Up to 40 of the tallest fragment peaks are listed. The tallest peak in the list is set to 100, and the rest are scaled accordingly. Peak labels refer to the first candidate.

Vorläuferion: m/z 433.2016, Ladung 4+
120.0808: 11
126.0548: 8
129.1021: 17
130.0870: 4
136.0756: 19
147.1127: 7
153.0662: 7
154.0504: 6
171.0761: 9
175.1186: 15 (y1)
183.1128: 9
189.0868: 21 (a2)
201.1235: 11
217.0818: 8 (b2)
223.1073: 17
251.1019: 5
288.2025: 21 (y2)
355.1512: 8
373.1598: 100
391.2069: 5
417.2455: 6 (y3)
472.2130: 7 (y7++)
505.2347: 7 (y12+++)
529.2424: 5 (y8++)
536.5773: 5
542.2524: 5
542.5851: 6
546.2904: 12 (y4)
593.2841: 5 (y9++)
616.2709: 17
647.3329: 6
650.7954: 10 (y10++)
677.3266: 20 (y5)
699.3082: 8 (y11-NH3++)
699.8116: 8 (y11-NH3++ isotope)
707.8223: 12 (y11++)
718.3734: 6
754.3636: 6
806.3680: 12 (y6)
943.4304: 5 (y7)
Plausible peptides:
* SEVNDKNHEMEEIR 99%
Calculated mass: 1728.7737 Da | Backbone bonds with an ion: 12 of 13 | Protein: Structural maintenance of chromosomes protein 1A (SMC1A, Q14683) | Position in protein: 882-895 | Observed mass: 1728.777 Da | Order not fixed by the main ion series: S1-E2

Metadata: Material from Homo sapiens was analysed. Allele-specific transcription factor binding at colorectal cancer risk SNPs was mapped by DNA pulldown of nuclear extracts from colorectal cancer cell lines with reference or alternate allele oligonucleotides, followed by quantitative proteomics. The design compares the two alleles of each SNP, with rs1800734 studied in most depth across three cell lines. Sample details: strain: LoVo. Proteolysis: trypsin. Fragmentation type: HCD.